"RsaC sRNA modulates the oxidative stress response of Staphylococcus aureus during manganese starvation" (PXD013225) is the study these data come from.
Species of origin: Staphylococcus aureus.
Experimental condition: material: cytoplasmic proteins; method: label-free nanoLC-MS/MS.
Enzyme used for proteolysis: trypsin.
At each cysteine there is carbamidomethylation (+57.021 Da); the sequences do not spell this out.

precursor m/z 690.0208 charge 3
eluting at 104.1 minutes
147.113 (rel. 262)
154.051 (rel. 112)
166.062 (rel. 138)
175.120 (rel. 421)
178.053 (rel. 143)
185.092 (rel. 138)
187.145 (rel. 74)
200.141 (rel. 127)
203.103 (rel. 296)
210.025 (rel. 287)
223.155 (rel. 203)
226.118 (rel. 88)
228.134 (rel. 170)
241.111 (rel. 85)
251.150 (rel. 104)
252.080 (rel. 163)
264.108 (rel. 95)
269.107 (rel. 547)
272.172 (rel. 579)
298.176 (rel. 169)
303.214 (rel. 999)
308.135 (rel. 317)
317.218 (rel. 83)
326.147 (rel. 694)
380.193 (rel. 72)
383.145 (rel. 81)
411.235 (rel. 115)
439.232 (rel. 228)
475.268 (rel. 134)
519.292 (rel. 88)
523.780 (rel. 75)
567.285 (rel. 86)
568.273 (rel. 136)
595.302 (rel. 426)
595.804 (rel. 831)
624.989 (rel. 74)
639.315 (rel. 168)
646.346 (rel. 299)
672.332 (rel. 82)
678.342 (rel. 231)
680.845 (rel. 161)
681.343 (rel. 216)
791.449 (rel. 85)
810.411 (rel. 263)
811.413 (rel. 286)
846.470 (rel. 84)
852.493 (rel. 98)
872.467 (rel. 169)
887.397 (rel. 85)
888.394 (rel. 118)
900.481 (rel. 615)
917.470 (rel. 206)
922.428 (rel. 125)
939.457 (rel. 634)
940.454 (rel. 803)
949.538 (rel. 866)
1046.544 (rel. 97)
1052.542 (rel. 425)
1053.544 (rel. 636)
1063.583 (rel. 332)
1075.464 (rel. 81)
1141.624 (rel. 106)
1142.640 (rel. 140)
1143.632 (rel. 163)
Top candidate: MHGGVAKDNLKEENVEAVK
How sure: 90%
Chemical formula: C87H146N26O30S; Share of listed intensity explained: 15%; From protein: Formate--tetrahydrofolate ligase (fhs, Q99TD2); Position in protein: 336-354; Protein's organism: Staphylococcus aureus; Neutral mass: 2067.041 Da; Order taken from the database: V5-K7, D8-K11, E12-E16, A17-V18
Peaks accounted for: y1 = 147.11, y3 = 317.22, y8 = 917.47, y17²⁺ = 900.48, y18³⁺ = 646.35, b2 = 269.11, b4 = 383.15, b7 = 681.34, y10-NH3 = 1141.62, a2 = 241.11